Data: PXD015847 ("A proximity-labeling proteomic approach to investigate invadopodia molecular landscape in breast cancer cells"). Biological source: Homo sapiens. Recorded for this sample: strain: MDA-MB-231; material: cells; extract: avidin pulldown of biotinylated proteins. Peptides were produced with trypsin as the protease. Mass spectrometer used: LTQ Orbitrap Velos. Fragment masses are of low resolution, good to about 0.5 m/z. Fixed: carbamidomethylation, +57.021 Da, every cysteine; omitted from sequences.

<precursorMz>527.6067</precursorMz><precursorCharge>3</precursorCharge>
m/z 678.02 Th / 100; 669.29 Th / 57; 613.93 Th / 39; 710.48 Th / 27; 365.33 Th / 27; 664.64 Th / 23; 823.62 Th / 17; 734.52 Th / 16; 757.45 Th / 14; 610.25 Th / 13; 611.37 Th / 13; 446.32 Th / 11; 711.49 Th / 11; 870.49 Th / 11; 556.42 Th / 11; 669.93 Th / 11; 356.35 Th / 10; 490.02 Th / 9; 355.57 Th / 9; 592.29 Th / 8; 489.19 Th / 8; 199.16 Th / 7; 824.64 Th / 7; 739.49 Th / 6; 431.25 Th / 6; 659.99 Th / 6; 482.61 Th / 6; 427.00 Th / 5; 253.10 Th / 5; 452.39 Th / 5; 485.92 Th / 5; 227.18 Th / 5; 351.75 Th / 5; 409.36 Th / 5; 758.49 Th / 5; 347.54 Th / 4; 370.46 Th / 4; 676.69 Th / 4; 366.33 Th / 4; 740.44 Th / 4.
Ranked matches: {"LLQDFFN[+0.9840]GRDLNK": "probable", "LLQDFFNGRDLN[+0.9840]K": "outside chance"}
The site of the modification is ambiguous.
Modified residues: deamidation on N7
Theoretical neutral mass: 1579.7995 Da
Precursor error: -0.7 ppm
Source protein: Heat shock 70 kDa protein 1A (HSPA1A, P0DMV8)
Location: 349-361
Identified fragments for the first candidate: a2 at 199.16 | b2 at 227.18 | y6++ at 351.75 | y3-H2O at 356.35 | y7++ at 409.36 | b7-H2O++ at 431.25 | y4 at 489.19 | y12+++ at 490.02 | y9++ at 556.42 | y10++ at 613.93 | y11-H2O++ or y11-NH3++ at 669.29 | y11++ at 678.02 | y12++ at 734.52